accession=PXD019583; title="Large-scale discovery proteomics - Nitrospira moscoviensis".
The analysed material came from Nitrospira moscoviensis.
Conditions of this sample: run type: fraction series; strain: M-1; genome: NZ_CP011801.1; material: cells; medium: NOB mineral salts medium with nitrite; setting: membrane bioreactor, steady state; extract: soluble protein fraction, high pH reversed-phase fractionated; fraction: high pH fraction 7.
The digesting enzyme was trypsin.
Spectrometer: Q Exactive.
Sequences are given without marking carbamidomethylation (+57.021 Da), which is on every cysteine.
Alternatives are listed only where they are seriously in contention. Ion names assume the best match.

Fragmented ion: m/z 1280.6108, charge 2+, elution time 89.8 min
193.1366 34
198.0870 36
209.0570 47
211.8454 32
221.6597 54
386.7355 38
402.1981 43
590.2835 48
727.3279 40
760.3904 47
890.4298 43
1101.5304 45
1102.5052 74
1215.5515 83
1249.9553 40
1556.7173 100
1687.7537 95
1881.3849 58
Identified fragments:
590.2835 → y4
1101.5304 → y9
1215.5515 → y10 +N
1556.7173 → y14
1687.7537 → y15 +M
402.1981 → b4
760.3904 → b8
Candidates: {"STNVALSSIMGGQVNPDEVAHFMR": 0.90}
Chemical formula: C108H174N32O36S2
Precursor mass error: -5.4 ppm
Explained intensity: 48%
Cleavages seen: 7 of 23
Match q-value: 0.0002
Source protein: Pyruvate:ferredoxin oxidoreductase alpha subunit (forA, A0A0K2G835)
Location: 419-442
Organism: Nitrospira moscoviensis
Order not fixed by the main ion series: S1-V4, A5-S8, G11-V14, P16-A20, H21-R24